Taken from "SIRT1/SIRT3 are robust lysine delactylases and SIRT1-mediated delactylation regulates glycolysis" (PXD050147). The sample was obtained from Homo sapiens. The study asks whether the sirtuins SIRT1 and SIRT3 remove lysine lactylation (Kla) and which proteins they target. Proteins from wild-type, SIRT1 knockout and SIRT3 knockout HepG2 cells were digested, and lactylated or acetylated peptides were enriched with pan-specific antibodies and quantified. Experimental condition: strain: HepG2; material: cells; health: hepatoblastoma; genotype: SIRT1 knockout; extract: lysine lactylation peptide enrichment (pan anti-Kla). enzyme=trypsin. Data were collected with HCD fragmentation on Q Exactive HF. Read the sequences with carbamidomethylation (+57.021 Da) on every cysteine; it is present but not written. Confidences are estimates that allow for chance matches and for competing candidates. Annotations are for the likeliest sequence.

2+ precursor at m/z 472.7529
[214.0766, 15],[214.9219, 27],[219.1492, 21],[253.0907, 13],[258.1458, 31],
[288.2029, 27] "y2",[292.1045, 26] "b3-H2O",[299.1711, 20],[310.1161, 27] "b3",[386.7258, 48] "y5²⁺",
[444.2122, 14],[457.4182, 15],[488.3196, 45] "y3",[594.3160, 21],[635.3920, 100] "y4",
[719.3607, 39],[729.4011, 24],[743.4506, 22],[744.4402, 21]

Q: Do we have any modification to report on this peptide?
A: Yes, the peptide bears lactylation on K5.

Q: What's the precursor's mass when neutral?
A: Mass (neutral) 943.491 Da, computed as (m/z − 1.00728) × 2.

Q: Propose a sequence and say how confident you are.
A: {"GDHFK(+72.02)LR": "90%"}

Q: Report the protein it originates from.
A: Zinc finger HIT domain-containing protein 1 (ZNHIT1, O43257), residues 73 to 79.

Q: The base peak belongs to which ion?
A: That's y4 at m/z 635.3920, in other words the last 4 residues (FKLR), charge 1+.